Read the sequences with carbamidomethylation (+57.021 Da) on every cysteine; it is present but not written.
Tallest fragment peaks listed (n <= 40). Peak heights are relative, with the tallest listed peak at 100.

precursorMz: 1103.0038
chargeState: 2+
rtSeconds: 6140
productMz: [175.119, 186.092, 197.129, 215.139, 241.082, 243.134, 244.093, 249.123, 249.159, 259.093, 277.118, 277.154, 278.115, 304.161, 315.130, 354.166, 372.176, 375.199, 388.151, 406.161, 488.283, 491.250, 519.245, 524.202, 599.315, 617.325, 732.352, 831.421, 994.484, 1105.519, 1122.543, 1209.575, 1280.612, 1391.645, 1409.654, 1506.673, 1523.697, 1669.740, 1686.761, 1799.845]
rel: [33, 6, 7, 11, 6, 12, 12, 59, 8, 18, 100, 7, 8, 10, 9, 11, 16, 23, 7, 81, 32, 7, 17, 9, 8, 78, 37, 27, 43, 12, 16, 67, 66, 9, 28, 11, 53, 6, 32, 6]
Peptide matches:
- FEELYNEASQYVDELAER (confidence 0.99)
Mods: none
Calculated monoisotopic mass: 2203.9910 Da
Matched intensity: 98%
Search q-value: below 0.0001
From protein: DNA starvation/stationary phase protection protein (dps, W8TUK8)
Protein's organism: Staphylococcus aureus
Precursor neutral mass: 2203.993 Da
Residues whose order the peaks leave open: F1-E2
Explained peaks: 175.12 [y1] | 215.14 [int(EL-CO)] | 241.08 [int(EE-H2O)] | 243.13 [int(EL)] | 244.09 [int(NE)] | 249.12 [a2] | 249.16 [int(LY-CO)] | 259.09 [int(EE)] | 277.12 [b2] | 277.15 [int(LY)] | 278.12 [int(YN)] | 304.16 [y2] | 315.13 [int(NEA)] | 354.17 [int(EEL-H2O)] | 372.18 [int(EEL)] | 375.20 [y3] | 388.15 [b3-H2O] | 406.16 [b3] | 488.28 [y4] | 491.25 [a4] | 519.25 [b4] | 599.32 [y5-H2O] | 617.33 [y5] | 732.35 [y6] | 831.42 [y7] | 994.48 [y8] | 1105.52 [y9-NH3] | 1122.54 [y9] | 1209.58 [y10] | 1280.61 [y11] | 1391.65 [y12-H2O] | 1409.65 [y12] | 1506.67 [y13-NH3] | 1523.70 [y13] | 1669.74 [y14-NH3] | 1686.76 [y14] | 1799.85 [y15]

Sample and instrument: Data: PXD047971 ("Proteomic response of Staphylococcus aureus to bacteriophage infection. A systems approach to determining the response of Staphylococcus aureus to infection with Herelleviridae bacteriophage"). Organism: Staphylococcus aureus. Recorded for this sample: strain: SA191REV (sequence type 239); material: cells; medium: LB. Enzyme: trypsin. Data were collected on Q Exactive HF.